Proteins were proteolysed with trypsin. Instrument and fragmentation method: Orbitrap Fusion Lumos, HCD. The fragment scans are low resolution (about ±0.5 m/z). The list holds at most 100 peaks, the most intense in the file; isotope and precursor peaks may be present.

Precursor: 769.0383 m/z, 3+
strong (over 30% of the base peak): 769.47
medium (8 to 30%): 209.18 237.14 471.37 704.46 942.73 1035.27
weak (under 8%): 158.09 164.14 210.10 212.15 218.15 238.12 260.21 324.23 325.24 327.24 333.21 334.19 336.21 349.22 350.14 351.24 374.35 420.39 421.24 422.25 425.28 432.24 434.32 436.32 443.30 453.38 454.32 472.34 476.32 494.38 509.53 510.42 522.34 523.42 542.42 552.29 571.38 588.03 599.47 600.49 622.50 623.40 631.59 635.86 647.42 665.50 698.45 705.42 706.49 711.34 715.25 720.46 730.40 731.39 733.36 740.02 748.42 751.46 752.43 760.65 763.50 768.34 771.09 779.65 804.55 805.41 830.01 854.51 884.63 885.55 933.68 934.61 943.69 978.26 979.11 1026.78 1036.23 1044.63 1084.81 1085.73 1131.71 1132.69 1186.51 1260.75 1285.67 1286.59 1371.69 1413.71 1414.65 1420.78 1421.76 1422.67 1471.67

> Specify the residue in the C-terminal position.
Residue: lysine (K).

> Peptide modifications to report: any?
Yes, this peptide carries carbamidomethylation on C10 and carbamidomethylation on C13.

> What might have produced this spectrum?
HVNAPGATHC[Carbamidomethyl]ESC[Carbamidomethyl]GEVKPNLK [secure]

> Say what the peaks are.
209.18  a2
237.14  b2
260.21  y2
324.23  b7^2
333.21  b3-18
351.24  b3
374.35  y3
422.25  b4
453.38  y4-18
471.37  y4
472.34  y4 M+1
588.03  b11^2
599.47  y5
600.49  y5 M+1
647.42  b7
698.45  y6
730.40  b8-18
740.02  b14^2
748.42  b8
779.65  y13^2
804.55  b15^2
830.01  y14^2
884.63  y8
885.55  b9
933.68  y17-18^2
942.73  y17^2
978.26  y18^2
1035.27  y19^2
1044.63  y9
1084.81  y20^2
1131.71  y10
1132.69  y10 M+1
1260.75  y11
1420.78  y12

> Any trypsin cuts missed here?
No missed cleavages.

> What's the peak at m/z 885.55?
The ion b9 gives the peak at m/z 885.55; it corresponds to the first 9 residues (HVNAPGATH), charge 1+.

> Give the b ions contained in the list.
b2, b3, b4, b7, b8, b9, b11, b14 and b15.